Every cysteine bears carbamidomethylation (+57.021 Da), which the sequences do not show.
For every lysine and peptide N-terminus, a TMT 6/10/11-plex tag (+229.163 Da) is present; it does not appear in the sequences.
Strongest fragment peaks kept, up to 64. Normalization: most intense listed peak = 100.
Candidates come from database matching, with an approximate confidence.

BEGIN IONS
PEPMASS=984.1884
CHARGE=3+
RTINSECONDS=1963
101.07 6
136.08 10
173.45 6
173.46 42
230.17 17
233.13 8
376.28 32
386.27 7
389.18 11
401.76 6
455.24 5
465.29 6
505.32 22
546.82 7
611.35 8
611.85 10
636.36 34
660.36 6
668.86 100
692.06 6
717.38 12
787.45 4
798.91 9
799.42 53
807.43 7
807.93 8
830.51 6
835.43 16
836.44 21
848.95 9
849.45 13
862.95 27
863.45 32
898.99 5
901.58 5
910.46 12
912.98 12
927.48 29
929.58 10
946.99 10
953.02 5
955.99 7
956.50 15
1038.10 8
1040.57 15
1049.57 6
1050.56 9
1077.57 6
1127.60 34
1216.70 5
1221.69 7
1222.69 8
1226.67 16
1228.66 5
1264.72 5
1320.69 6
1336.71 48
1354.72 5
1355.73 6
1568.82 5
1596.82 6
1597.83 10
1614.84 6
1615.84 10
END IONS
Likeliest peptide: RFPSIVYEDPYQVSLQYMEK
Confidence: 99%
Mods: only the fixed ones
Precursor mass error: +2.8 ppm
Explained intensity: 75%
Bonds covered: 16 of 19
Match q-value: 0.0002
Protein's organism: Homo sapiens
Measured neutral mass: 2949.543 Da
Residues the ladder does not order: F2-I5
Peaks accounted for: imm. Q at 101.07, imm. Y at 136.08, intact tag at 230.17, y1 at 376.28, b1 at 386.27, internal PYQ at 389.18, y5-H2O 2+ at 455.24, b6 2+ at 465.29, y2 at 505.32, b7 2+ at 546.82, b8 2+ at 611.35, b8 2+ iso1 at 611.85, y3 at 636.36, b9 2+ at 668.86, b10 2+ at 717.38, b11 2+ at 798.91, y4 at 799.42, b5 at 830.51, b12 2+ at 862.95, b12 2+ iso1 at 863.45, a6 at 901.58, y5-NH3 at 910.46, y5 at 927.48, b6 at 929.58, b14-H2O 2+ at 946.99, b14 2+ at 955.99, b14 2+ iso1 at 956.50, y6 at 1040.57, y7 at 1127.60, b8 at 1221.69, b8 iso1 at 1222.69, y8 at 1226.67, b9 at 1336.71, y9 at 1354.72, y9 iso1 at 1355.73, b11 at 1596.82, b11 iso1 at 1597.83, y11 at 1614.84, y11 iso1 at 1615.84

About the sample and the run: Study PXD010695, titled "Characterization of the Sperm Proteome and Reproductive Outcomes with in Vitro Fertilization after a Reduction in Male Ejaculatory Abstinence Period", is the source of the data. Origin (species): Homo sapiens. Experimental condition: material: sperm from semen; clinical group: normal. Digestion: trypsin. Acquisition details: instrument Orbitrap Fusion, fragmentation HCD.